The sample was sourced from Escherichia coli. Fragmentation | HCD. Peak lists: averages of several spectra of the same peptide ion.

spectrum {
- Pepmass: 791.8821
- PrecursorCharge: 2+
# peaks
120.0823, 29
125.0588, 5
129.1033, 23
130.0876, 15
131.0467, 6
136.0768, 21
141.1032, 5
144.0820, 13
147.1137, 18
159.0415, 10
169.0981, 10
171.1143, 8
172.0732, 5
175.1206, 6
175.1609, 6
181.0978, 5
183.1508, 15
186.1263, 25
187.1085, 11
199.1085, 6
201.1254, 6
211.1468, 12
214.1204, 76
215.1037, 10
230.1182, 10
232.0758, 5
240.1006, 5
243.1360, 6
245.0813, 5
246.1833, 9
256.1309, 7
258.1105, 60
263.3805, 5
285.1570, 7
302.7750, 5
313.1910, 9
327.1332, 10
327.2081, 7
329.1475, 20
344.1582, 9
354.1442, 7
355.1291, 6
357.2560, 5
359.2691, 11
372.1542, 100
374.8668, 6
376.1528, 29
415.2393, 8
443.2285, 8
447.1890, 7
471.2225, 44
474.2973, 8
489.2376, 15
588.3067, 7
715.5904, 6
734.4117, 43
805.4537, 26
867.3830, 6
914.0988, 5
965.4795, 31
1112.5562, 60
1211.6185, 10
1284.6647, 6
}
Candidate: [+43.0058]-DVNVFC[+57.0215]APYDLVK 99%
Elemental formula: C71H107N17O22S
Calculated mass: 1581.7497 Da
Taxon: Escherichia coli
Order not fixed by the main ion series: P8-Y9
Fragment annotation:
- 120.08: imm. F
- 129.10: y1-H2O
- 130.09: y1-NH3
- 131.05: a1
- 136.08: imm. Y
- 141.10: internal AP-CO
- 147.11: y1
- 159.04: b1
- 169.10: internal AP
- 186.13: internal VN-CO
- 214.12: internal VN
- 230.12: a2
- 232.08: internal C[+57.0215]A
- 240.10: b2-H2O
- 246.18: y2
- 258.11: b2
- 313.19: internal VNV
- 344.16: a3
- 354.14: b3-H2O
- 355.13: b3-NH3
- 359.27: y3
- 372.15: b3
- 376.15: internal PYD
- 443.23: a4
- 447.19: internal APYD
- 471.22: b4
- 474.30: y4
- 489.24: internal PYDL
- 588.31: internal PYDLV
- 734.41: y6
- 805.45: y7
- 965.48: y8
- 1112.56: y9
- 1211.62: y10